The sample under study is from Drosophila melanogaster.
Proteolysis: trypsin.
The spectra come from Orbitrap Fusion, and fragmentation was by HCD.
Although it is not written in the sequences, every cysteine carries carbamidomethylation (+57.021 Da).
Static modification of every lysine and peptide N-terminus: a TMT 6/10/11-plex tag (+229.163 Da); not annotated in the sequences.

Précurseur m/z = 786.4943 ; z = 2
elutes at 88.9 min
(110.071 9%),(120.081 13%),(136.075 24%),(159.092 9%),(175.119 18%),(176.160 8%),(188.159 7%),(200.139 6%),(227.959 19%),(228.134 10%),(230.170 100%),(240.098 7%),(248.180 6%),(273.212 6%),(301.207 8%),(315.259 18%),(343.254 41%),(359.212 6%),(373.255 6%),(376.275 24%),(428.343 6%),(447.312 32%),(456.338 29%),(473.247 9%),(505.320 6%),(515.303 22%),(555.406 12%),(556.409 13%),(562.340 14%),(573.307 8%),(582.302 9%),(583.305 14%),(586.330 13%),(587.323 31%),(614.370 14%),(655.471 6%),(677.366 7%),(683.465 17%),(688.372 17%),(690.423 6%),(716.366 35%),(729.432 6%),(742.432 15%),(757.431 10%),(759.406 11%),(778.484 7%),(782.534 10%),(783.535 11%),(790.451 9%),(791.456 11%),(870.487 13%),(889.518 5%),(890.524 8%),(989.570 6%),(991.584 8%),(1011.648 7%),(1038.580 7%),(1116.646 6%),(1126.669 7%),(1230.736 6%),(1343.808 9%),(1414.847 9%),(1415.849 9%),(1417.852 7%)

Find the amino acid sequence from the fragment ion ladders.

Charge 2+ and m/z 786.4943 put the neutral mass of the precursor at 1570.974 Da.

y ladder from the C-terminus, baseline water + proton = 19.018:
y1 376.275: +357.257 = K(+229.16)
y2 447.312: +71.037 = A
y3 562.340: +115.028 = D
y4 677.366: +115.026 = D
y5 790.451: +113.085 = L/I
y6 889.518: +99.067 = V
y8 1116.646: +227.128 = a gap (could be A + R, or L/I + N, or Q + V, in either order)
End of the y ladder to MH+: 455.34 = maybe L/I + L/I, after taking off the terminal +229.16

b ladder from the N-terminus, baseline proton = 1.007:
b1 343.254: +342.247 = L/I with the terminal +229.16
b2 456.338: +113.084 = L/I
b3 555.406: +99.068 = V
b4 683.465: +128.059 = Q
b5 782.534: +99.069 = V

matched_peptide = LIVQVLDDAK; calculated_mass = 1570.970 Da. Telling L from I takes more than these masses.

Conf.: 99%
Peak identities: 230.170 is tag ion | 315.259 is a1 | 343.254 is b1 | 376.275 is y1 | 428.343 is a2 | 447.312 is y2 | 456.338 is b2 | 555.406 is b3 | 562.340 is y3 | 655.471 is a4 | 677.366 is y4 | 683.465 is b4 | 782.534 is b5 | 790.451 is y5 | 889.518 is y6 | 1116.646 is y8